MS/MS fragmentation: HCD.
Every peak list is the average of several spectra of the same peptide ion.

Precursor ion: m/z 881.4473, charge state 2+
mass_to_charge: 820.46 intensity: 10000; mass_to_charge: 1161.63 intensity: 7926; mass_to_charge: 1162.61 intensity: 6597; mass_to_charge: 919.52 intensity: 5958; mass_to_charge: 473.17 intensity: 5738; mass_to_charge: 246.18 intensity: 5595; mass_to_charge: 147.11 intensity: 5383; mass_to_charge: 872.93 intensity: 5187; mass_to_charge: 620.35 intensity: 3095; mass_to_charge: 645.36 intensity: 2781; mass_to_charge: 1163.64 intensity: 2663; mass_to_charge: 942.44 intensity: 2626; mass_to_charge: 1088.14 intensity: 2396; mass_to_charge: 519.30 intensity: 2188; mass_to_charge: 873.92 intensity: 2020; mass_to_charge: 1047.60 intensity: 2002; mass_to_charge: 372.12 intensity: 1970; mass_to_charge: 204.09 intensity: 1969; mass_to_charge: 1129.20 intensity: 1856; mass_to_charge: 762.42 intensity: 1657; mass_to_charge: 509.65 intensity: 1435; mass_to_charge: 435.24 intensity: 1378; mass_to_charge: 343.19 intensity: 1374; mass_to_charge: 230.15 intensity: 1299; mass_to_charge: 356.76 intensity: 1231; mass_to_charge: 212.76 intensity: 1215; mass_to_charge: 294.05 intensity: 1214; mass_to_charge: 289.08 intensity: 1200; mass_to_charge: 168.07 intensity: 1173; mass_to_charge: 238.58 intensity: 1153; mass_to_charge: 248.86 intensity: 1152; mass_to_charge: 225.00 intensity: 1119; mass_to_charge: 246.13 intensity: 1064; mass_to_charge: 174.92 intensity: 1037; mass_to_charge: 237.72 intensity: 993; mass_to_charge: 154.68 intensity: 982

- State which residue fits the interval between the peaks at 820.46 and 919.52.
  A gap of 99.06 fits valine (V), residue mass 99.07.

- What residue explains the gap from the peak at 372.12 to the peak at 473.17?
  It works out to 101.05, which fits threonine (T) (residue mass 101.05).

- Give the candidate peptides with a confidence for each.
  1) E(pyro)EMTKNQVSLTC(cam)LVK, probability 0.99

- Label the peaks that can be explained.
  147.11 (y1 +K) | 246.18 (y2 +V) | 519.30 (y4 +C(cam)L) | 620.35 (y5 +T) | 820.46 (y7 +SL) | 919.52 (y8 +V) | 1047.60 (y9 +Q) | 1161.63 (y10 +N) | 645.36 (y11(2+) +K) | 372.12 (b3 +E(pyro)EM) | 473.17 (b4 +T) | 942.44 (b8) | 872.93 (precursor-17(2+)) | 230.15 (int(TK)) | 1162.61 (y10+i)

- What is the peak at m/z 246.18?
  The ion observed at m/z 246.18 is y2. It represents the last 2 residues (VK), charge 1+.

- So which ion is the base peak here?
  The signal at m/z 820.46 corresponds to y7, namely the last 7 residues (SLTCLVK), charge 1+.

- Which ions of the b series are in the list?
  b3, b4 and b8.

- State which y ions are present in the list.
  y1, y2, y4, y5, y7, y8, y9, y10 and y11.